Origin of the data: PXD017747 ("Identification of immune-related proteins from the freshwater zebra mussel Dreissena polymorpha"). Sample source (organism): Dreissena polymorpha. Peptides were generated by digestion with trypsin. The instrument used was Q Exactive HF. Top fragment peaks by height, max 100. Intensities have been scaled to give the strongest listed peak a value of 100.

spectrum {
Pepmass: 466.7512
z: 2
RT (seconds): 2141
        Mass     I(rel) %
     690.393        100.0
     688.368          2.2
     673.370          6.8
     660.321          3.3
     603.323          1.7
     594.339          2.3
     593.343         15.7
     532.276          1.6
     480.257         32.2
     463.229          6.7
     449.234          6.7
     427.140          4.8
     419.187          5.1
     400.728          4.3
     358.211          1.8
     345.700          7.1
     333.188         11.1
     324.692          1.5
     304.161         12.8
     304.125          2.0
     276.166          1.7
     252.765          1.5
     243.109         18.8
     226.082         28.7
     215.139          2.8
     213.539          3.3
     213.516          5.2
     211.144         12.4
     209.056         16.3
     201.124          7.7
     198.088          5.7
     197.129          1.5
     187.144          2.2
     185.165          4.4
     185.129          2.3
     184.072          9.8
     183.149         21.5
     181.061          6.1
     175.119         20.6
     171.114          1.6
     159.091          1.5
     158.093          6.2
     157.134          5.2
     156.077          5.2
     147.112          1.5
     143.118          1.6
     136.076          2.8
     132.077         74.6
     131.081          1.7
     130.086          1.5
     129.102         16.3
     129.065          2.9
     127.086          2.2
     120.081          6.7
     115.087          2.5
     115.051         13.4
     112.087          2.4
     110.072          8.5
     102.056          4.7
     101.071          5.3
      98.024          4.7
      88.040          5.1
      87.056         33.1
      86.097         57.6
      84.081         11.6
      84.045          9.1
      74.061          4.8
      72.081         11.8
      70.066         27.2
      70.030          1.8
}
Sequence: NQPIFGTR
How sure: near certain
Mods: none
Monoisotopic mass: 931.4876 Da
Precursor error: +0.3 ppm
Bonds covered: 6 of 7
Organism: Dreissena polymorpha
Annotated peaks: 70.066 -> immonium P, 74.061 -> immonium T, 84.045 -> immonium Q-NH3, 86.097 -> immonium L/I, 87.056 -> a1, 101.071 -> immonium Q, 112.087 -> immonium R-NH3, 120.081 -> immonium F, 158.093 -> y1-NH3, 175.119 -> y1, 183.149 -> internal PI-CO, 211.144 -> internal PI, 226.082 -> b2-NH3, 243.109 -> b2, 276.166 -> y2, 333.188 -> y3, 345.700 -> y6++, 358.211 -> internal PIF, 400.728 -> y7-H2O++, 463.229 -> y4-NH3, 480.257 -> y4, 593.343 -> y5, 673.370 -> y6-NH3, 690.393 -> y6